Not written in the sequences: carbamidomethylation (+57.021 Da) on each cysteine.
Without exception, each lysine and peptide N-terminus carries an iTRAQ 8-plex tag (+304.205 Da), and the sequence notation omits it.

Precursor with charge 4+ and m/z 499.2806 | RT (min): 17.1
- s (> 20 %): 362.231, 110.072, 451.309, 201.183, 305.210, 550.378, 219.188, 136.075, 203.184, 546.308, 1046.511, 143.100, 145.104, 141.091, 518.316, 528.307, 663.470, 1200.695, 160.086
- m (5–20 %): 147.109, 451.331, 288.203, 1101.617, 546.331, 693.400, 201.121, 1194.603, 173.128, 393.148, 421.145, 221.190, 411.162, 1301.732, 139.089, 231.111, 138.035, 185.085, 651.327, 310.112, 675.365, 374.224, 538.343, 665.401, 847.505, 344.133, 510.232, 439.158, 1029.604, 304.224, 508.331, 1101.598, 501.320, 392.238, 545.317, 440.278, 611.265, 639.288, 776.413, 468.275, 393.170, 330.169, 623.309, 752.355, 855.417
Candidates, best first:
1) GPSFTVEDGHLVK (confidence 0.99)
Modifications: only the fixed ones
Molecular formula: C76[13C]14H144N22[15N]2O26
Theoretical neutral mass: 1993.1094 Da
Precursor mass error: -8.1 ppm
Matched intensity: 45%
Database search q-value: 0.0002
Neutral mass: 1993.093 Da
Stretches of unproven order: P2-S3, E7-G9
Fragment annotation:
110.072	imm(H)
305.210	tag ion
310.112	internal DGH
330.169	internal TVE
362.231	b1
439.158	internal EDGH
451.309	y1
518.316	a3
528.307	b3-H2O
546.308	b3
550.378	y2
663.470	y3
675.365	b4-H2O
693.400	b4
776.413	b5-H2O
1101.617	y7
1194.603	b9
1200.695	y8
1301.732	y9

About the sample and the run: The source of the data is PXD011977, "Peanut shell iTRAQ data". Sample: Arachis hypogaea. Sample conditions: run type: fraction series; material: shell; extract: high-pH reversed-phase peptide fraction; itraq channels: mixed treatment conditions. The protease used was trypsin. Tandem mass spectra were obtained on TripleTOF 5600.